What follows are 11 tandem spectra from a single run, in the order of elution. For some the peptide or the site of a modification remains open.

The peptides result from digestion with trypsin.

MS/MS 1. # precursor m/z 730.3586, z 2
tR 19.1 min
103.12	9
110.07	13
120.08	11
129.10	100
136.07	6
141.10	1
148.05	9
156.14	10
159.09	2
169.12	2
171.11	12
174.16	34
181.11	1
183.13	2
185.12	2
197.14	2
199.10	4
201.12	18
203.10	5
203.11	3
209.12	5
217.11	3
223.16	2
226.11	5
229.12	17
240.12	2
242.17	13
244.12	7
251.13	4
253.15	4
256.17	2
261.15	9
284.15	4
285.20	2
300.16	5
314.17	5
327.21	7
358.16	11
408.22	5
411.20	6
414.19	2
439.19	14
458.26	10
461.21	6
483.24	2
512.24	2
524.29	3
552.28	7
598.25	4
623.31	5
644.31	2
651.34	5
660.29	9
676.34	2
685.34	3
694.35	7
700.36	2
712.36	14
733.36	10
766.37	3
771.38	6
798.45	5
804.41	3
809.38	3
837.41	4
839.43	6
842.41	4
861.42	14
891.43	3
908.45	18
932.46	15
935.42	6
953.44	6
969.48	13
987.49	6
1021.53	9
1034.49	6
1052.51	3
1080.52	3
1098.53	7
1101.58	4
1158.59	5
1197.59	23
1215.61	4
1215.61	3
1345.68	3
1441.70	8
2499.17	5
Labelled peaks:
408.22  y3
651.34  y6
766.37  y7
837.41  y8
908.45  y9
1021.53  y10
1158.59  y11
439.19  b4
552.28  b5
623.31  b6
694.35  b7
809.38  b8
953.44  b10
1052.51  b11
129.10  y1-H2O
891.43  y9-NH3
676.34  b7-H2O
935.42  b10-H2O
1034.49  b11-H2O
203.10  a2
411.20  a4
524.29  a5
110.07  imm. H
120.08  imm. F
Sequences that fit:
1) TEAHIAADGSVFNK 99%
Calculated monoisotopic mass: 1458.7103 Da
Matched intensity: 37%
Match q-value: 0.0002
Neutral mass: 1458.703 Da
Cleavage: one end was not made by the enzyme
Order taken from the database: T1-A3, G9-S10, F12-K14

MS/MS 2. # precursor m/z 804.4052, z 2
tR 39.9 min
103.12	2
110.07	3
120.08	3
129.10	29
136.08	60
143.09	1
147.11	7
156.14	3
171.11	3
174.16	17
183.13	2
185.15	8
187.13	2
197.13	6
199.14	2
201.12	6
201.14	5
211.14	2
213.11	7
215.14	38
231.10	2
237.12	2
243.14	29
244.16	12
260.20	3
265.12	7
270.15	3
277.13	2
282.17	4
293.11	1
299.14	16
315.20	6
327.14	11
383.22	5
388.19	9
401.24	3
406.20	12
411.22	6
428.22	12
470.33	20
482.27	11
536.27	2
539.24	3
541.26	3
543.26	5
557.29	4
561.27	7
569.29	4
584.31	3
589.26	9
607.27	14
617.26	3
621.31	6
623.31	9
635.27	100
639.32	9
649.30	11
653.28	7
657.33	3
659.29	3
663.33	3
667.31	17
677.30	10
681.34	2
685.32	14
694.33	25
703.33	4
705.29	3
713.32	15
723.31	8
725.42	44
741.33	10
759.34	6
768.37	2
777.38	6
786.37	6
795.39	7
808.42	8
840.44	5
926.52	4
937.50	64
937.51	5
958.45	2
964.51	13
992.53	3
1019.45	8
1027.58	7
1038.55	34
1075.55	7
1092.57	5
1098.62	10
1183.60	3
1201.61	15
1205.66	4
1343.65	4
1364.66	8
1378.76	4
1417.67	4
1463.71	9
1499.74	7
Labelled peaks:
315.20  y3
725.42  y7
840.44  y8
937.50  y9
1038.55  y10
1201.61  y11
1364.66  y12
243.14  b2
406.20  b3
1183.60  y11-H2O
388.19  b3-H2O
215.14  a2
795.39  p-NH3(2+)
411.22  internal PAEL
623.31  internal PDPAEL
136.08  imm. Y
Sequences that fit:
1) EIYYTPDPAELAPK at M+1 99%
Calculated monoisotopic mass: 1605.7926 Da
Matched intensity: 35%
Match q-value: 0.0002
Neutral mass: 1606.796 Da (M+1 peak)
Order taken from the database: E1-I2, P8-L11, A12-K14

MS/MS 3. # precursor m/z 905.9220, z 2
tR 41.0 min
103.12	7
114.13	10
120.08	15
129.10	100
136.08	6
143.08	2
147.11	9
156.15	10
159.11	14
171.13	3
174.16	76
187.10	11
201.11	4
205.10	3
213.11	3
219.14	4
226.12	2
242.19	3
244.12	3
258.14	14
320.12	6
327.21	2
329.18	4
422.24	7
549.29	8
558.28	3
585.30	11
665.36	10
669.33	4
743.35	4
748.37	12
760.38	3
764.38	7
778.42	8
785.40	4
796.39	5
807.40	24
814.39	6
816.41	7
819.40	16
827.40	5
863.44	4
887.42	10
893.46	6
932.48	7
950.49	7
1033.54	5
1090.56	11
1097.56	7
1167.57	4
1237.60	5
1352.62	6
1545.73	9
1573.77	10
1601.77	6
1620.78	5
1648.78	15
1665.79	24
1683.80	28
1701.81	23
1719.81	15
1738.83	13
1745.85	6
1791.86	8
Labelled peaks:
422.24  y3
585.30  y4
748.37  y5
819.40  y6
932.48  y7
1033.54  y8
1090.56  y9
1237.60  y10
1352.62  y11
187.10  b2
258.14  b3
329.18  b4
129.10  y1-H2O
120.08  imm. F
136.08  imm. Y
Sequences that fit:
1) SVAAEDM[Oxidation]GTIAYYFQK at M+1 99%
Calculated monoisotopic mass: 1808.8291 Da
Matched intensity: 33%
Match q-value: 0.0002
Neutral mass: 1809.829 Da (M+1 peak)
Order taken from the database: S1-V2, F14-K16

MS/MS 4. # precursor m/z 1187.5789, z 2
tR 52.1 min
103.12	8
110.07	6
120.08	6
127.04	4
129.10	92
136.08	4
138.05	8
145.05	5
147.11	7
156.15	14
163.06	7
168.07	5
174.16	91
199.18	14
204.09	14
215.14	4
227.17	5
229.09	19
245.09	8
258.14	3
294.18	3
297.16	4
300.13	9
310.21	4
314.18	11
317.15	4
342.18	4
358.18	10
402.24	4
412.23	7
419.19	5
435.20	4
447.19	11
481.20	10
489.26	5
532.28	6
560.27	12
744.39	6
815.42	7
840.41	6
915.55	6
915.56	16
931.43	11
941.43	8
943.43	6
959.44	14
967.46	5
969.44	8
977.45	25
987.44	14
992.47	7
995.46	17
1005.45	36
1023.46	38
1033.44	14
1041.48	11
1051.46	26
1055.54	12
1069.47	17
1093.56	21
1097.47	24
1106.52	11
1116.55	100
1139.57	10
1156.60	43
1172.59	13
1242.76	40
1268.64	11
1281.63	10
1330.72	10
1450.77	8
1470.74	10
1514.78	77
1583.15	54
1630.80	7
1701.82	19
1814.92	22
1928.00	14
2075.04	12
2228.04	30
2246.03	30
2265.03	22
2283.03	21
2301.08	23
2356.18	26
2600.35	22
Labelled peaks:
147.11  y1
412.23  y3
1093.56  y9
1630.80  y14
1701.82  y15
1814.92  y16
1928.00  y17
2075.04  y18
447.19  b4
560.27  b5
744.39  b7
815.42  b8
1281.63  b12
2228.04  b20
129.10  y1-H2O
258.14  y2-NH3
419.19  a4
532.28  a5
110.07  imm. H
120.08  imm. F
Sequences that fit:
1) PSDFILAAQSHNPIEDNLHQK 80%
2) something else 20%
Neutral mass: 2373.143 Da

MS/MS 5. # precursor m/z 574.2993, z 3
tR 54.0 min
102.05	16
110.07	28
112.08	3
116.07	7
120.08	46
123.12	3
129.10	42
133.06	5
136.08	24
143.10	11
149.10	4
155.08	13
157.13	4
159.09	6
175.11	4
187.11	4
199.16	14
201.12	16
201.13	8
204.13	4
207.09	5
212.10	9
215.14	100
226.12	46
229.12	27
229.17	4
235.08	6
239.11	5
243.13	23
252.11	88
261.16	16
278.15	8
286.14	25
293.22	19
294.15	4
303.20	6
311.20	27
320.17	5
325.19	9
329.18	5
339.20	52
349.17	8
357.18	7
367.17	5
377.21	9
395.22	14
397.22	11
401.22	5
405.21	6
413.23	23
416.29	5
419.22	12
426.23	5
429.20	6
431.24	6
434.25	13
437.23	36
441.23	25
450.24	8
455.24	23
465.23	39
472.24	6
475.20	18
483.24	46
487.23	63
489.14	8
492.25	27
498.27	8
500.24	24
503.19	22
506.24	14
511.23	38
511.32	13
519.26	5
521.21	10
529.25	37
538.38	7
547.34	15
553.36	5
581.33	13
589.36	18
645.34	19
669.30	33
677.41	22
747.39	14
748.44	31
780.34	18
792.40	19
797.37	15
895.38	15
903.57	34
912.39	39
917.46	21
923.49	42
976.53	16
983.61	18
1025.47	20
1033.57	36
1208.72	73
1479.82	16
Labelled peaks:
278.15  y2
506.24  y4
669.30  y5
797.37  y6
912.39  y7
1025.47  y8
243.13  b2
581.33  b6
780.34  y6-NH3
895.38  y7-NH3
450.24  b5-H2O
1033.57  b10-NH3
102.05  a1
215.14  a2
136.08  imm. Y
Sequences that fit:
1) EIPGAIILDQYNNMK at M+2 99%
Calculated monoisotopic mass: 1717.8709 Da
Matched intensity: 20%
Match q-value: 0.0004
Neutral mass: 1719.876 Da (M+2 peak)
Order taken from the database: E1-I2, P3-I6, M14-K15

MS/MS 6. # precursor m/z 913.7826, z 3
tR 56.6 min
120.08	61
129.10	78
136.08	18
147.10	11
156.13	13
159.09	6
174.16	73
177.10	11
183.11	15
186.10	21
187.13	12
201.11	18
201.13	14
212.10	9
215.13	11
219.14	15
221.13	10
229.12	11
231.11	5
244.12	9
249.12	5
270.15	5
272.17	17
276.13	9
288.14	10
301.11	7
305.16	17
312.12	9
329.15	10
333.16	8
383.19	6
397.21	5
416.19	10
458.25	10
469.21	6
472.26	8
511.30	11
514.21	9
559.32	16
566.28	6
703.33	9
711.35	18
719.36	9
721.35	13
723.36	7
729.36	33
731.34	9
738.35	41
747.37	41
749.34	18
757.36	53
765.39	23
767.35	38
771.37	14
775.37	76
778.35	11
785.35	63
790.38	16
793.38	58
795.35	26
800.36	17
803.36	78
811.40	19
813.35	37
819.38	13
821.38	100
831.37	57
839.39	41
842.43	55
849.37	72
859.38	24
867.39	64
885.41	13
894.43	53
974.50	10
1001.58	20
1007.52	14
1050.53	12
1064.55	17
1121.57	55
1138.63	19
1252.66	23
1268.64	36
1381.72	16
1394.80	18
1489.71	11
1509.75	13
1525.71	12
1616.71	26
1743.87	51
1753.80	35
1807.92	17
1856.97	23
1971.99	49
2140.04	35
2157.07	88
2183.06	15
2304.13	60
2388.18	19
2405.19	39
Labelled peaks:
1001.58  y9
1138.63  y10
1252.66  y11
1743.87  y15
1856.97  y16
1971.99  y17
1050.53  y18(2+)
2157.07  y19
2304.13  y20
2405.19  y21
333.16  b4
1381.72  y12-H2O
2140.04  y19-NH3
2388.18  y21-NH3
416.19  b5-H2O
749.34  b8-NH3
305.16  a4
301.11  internal GQD
120.08  imm. F
Sequences that fit:
1) GAGFTFGQDISEQFNHTNNLSLIAR at M+2 90%
Calculated monoisotopic mass: 2736.3256 Da
Matched intensity: 22%
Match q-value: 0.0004
Neutral mass: 2738.326 Da (M+2 peak)
Order taken from the database: G1-F4, S11-F14, T17-R25

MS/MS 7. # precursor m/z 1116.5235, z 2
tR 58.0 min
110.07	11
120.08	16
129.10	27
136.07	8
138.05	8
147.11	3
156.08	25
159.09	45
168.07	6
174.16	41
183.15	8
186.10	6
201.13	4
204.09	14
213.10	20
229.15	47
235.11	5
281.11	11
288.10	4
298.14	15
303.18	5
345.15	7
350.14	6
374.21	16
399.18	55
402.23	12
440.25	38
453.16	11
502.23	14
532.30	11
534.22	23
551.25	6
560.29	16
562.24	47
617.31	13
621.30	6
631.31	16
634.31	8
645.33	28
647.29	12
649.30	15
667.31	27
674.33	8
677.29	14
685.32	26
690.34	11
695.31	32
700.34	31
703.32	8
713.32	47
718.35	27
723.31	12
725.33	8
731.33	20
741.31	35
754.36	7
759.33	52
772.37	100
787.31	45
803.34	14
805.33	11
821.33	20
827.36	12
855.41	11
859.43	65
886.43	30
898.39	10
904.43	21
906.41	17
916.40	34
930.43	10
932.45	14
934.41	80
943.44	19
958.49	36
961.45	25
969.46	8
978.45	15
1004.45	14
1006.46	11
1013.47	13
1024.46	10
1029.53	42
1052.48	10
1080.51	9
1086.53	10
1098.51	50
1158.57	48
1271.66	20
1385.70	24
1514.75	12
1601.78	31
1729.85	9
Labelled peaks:
303.18  y2
645.33  y5
859.43  y7
958.49  y8
1029.53  y9
1158.57  y10
1271.66  y11
1385.70  y12
1514.75  y13
1601.78  y14
502.23  b4
298.14  b3-H2O
159.09  imm. W
Sequences that fit:
1) DSLWQ[Deamidated]SENLEAVVDQDVQR 65%
2) DSLWQSENLEAVVDQDVQR at M+1 25%
A deamidated peptide is hard to tell from a heavier isotope of the unmodified one.
Neutral mass: 2231.032 Da

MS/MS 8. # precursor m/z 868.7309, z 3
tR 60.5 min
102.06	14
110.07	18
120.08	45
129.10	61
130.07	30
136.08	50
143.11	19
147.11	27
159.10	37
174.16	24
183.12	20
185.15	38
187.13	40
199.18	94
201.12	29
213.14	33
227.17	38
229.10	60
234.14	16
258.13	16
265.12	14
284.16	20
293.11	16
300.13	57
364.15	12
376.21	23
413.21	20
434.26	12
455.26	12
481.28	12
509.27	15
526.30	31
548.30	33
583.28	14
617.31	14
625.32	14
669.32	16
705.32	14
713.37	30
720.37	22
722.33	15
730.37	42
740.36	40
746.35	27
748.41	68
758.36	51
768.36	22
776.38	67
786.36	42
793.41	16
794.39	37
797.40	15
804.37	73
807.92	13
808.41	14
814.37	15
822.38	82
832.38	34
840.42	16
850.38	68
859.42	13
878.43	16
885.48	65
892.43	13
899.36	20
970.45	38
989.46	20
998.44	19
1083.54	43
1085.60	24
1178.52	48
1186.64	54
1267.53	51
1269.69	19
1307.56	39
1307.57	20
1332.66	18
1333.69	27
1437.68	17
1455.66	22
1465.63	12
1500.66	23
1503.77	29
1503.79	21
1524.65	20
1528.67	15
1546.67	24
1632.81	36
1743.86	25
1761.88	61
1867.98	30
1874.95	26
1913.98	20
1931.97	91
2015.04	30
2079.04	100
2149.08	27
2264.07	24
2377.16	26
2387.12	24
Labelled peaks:
147.11  y1
234.14  y2
434.26  y4
892.43  y8
1178.52  y11
1307.56  y12
814.37  y22(3+)
293.11  b2
364.15  b3
899.36  b7
998.44  b8
989.46  y9-NH3
1524.65  b13-NH3
265.12  a2
102.06  imm. E
136.08  imm. Y
Sequences that fit:
1) YEAYGWEVLSVEN[Deamidated]GNDDLDSISK 75%
2) YEAYGWEVLSVENGN[Deamidated]DDLDSISK 15%
Neutral mass: 2603.171 Da

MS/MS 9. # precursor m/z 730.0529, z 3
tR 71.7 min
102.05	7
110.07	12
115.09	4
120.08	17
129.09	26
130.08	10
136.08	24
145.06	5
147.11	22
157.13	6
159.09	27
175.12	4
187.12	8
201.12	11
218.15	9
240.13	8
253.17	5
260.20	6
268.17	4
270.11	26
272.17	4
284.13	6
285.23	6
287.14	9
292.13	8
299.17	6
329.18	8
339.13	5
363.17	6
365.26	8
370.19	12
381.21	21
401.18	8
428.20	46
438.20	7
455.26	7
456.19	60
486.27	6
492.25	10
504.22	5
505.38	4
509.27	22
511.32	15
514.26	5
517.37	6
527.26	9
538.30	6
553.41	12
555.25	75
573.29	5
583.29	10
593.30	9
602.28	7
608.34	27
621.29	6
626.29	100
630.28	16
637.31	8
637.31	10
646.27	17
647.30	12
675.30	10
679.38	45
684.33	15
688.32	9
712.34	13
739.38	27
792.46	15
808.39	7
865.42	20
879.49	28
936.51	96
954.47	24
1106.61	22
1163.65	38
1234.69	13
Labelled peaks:
218.15  y2
381.21  y3
509.27  y4
608.34  y5
679.38  y6
792.46  y7
879.49  y8
936.51  y9
1106.61  y11
1163.65  y12
1234.69  y13
270.11  b3
456.19  b4
555.25  b5
626.29  b6
739.38  b7
954.47  b10
201.12  y2-NH3
492.25  y4-NH3
808.39  b8-H2O
865.42  b9-H2O
527.26  a5
145.06  internal SG
292.13  internal QY
299.17  internal AVQ
329.18  internal AISG
363.17  internal QYA
136.08  imm. Y
159.09  imm. W
Sequences that fit:
1) [Delta:H(2)C(2)]-AGDWVAISGAAGGLGSLAVQYAK 90%
Calculated monoisotopic mass: 2187.1324 Da
Matched intensity: 63%
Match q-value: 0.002
Neutral mass: 2187.137 Da
Order taken from the database: A1-D3, S8-A10, G13-L14, A22-K23

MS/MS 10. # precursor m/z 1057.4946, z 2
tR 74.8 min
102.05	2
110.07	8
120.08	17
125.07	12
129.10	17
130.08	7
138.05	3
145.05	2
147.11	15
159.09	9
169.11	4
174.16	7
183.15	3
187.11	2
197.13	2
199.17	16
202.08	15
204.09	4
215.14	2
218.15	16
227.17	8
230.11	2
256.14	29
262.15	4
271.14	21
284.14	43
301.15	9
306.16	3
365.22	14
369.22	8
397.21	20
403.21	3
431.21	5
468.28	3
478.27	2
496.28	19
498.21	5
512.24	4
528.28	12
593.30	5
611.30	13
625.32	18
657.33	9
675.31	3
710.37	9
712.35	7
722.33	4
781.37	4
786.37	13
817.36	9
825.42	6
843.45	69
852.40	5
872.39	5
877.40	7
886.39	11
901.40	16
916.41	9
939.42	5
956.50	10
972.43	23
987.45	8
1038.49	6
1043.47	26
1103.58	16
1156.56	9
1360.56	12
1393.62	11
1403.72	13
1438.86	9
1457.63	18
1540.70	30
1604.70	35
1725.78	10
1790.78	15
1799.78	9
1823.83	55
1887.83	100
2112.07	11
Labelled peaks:
147.11  y1
218.15  y2
365.22  y3
528.28  y4
657.33  y5
786.37  y6
901.40  y7
972.43  y8
1043.47  y9
1156.56  y10
1457.63  y13
1604.70  y14
1790.78  y15
1887.83  y16
227.17  b2
129.10  y1-H2O
1393.62  y13-CH4SO
1540.70  y14-CH4SO
1823.83  y16-CH4SO
431.21  internal PWF
120.08  imm. F
159.09  imm. W
Sequences that fit:
1) LLPWFD[Dehydrated]GM[Oxidation]LAADEEYFAK 90%
Calculated monoisotopic mass: 2112.9867 Da
Matched intensity: 46%
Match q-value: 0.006
Neutral mass: 2112.975 Da
Order taken from the database: D6-M8

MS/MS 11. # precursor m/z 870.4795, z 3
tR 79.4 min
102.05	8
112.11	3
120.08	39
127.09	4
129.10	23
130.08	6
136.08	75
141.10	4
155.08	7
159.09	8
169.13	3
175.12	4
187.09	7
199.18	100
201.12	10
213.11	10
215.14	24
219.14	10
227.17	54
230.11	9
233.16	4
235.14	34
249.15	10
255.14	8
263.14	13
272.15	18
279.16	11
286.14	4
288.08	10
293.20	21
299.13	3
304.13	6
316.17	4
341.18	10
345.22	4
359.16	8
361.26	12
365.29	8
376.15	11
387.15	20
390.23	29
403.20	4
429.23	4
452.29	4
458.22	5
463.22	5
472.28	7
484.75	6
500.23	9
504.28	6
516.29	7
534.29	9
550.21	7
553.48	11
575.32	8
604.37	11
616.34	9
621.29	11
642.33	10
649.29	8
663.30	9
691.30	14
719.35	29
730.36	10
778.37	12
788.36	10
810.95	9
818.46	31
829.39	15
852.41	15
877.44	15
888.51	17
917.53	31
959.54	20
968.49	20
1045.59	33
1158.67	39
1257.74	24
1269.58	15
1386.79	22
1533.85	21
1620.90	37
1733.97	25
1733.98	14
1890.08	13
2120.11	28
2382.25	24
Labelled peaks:
604.37  y5
818.46  y7
917.53  y8
1045.59  y9
1158.67  y10
1257.74  y11
1386.79  y12
1533.85  y13
1620.90  y14
810.95  y14(2+)
1733.97  y15
1890.08  y17
2382.25  y21
227.17  b2
2120.11  b19
129.10  y1-H2O
199.18  a2
215.14  internal TL
263.14  internal YV
288.08  internal DDG
359.16  internal DDK
387.15  internal VDDG
458.22  internal VDDK
463.22  internal SFEV
102.05  imm. E
120.08  imm. F
136.08  imm. Y
Sequences that fit:
1) IIYVDDGVLSFEVLQVVDDKTLK at M+1 99%
Calculated monoisotopic mass: 2607.4047 Da
Matched intensity: 54%
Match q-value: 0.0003
Neutral mass: 2608.417 Da (M+1 peak)
Order taken from the database: Y3-D6, G7-V8, V17-D18, K20-K23